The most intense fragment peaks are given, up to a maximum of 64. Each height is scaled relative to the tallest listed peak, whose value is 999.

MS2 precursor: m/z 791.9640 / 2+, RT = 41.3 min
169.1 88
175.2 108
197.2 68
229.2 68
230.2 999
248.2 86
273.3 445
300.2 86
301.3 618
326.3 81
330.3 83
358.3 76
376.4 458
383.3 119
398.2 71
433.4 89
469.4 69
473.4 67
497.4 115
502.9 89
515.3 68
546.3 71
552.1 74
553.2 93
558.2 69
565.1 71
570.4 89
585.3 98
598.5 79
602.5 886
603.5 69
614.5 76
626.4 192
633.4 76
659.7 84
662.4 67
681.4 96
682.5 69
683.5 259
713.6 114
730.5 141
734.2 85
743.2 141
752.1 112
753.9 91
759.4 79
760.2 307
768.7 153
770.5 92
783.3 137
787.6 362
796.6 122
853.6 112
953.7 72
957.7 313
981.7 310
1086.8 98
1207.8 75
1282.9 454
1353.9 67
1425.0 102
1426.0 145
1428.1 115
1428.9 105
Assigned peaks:
376.4	y1
602.5	y3
730.5	y4
787.6	y5
957.7	y7
1086.8	y8
1282.9	y10
301.3	b1
398.2	b2
497.4	b3
626.4	b4
683.5	b5
796.6	b6
853.6	b7
981.7	b8
1207.8	b10
358.3	y1-18
770.5	y5-17
273.3	a1
469.4	a3
598.5	a4
953.7	a8
783.3	parent-18(2+)
603.5	y3 M+1
Shortlist:
#1 [+229.1629]-APVEGIGQPEK[+229.1629] (99%)
PTMs: a TMT 6/10/11-plex tag on the N-terminus and a TMT 6/10/11-plex tag on K11
Chemical formula: C65[13C]8H121N15[15N]2O21
Calculated mass: 1581.9132 Da
Taxon: Homo sapiens
Observed mass: 1581.913 Da
Residues whose order the peaks leave open: P9-E10

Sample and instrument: Material from Homo sapiens was analysed. Proteolysis was carried out with trypsin. Peptides were fragmented with HCD and the spectra were recorded on Orbitrap Fusion. MS2 resolution: low (0.5 m/z tolerance).